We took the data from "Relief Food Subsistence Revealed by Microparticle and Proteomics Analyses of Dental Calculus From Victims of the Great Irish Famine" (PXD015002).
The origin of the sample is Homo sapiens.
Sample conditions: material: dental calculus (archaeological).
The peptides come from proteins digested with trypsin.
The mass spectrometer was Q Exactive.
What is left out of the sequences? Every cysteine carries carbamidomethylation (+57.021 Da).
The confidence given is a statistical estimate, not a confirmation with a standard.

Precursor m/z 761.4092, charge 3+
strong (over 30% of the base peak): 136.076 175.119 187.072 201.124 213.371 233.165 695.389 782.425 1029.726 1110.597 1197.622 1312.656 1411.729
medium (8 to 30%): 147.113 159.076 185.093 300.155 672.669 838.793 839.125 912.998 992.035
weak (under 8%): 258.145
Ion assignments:
175.119 → y1
695.389 → y5
782.425 → y6
1110.597 → y9
1197.622 → y10
1312.656 → y11
1411.729 → y12
912.998 → y16^2
992.035 → y18^2
187.072 → b2
300.155 → b3
159.076 → a2
185.093 → SP internal
201.124 → LS internal
258.145 → ASV internal
136.076 → immonium Y
Sequence: DALSASVVKVN(+0.98)SQSLSPYLFR
Confidence: probable
Theoretical neutral mass: 2281.1954 Da
Bonds covered: 10 of 20
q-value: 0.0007